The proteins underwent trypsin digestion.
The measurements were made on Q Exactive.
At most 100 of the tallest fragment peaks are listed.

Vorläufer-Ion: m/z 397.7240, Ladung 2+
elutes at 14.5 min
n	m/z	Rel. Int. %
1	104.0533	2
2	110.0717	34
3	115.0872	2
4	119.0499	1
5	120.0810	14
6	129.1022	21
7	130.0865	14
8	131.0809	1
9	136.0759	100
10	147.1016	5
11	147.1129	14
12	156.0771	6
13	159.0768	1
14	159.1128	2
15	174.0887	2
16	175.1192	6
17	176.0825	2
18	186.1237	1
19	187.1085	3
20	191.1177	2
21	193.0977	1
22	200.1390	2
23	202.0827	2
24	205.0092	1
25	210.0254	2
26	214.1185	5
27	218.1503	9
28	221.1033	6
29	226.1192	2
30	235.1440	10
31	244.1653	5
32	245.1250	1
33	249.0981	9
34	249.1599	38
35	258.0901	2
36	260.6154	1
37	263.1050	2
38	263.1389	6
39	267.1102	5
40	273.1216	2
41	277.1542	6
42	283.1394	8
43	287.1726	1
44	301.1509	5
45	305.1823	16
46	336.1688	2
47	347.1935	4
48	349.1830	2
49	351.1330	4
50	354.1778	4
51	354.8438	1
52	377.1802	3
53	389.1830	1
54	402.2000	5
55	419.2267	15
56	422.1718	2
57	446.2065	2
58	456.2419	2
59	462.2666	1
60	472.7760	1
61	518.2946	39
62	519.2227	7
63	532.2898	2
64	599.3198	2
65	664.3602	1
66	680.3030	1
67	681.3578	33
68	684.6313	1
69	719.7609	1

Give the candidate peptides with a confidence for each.
IYVNSAK - 0.99

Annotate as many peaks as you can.
y1-H2O (129.1022) | y1-NH3 (130.0865) | int(SA-CO) (131.0809) | Imm-Y (136.0759) | y1 (147.1129) | int(SA) (159.0768) | int(NS-CO) (174.0887) | int(VN-CO) (186.1237) | y2-H2O (200.1390) | int(NS) (202.0827) | int(VN) (214.1185) | y2 (218.1503) | int(YV-CO) (235.1440) | a2 (249.1599) | int(YV) (263.1389) | int(NSA) (273.1216) | b2 (277.1542) | int(VNS-H2O) (283.1394) | y3-H2O (287.1726) | int(VNS) (301.1509) | y3 (305.1823) | int(YVN) (377.1802) | y4-NH3 (402.2000) | y4 (419.2267) | y5 (518.2946) | y6 (681.3578)

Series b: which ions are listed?
b2.

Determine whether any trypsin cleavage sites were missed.
No site was missed.

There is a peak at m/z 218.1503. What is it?
m/z 218.1503, ion y2, the last 2 residues (AK), charge 1+.

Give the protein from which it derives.
Protein disulfide isomerase-like 2-1 (PDIL2-1, Q75M08), residues 315 to 321.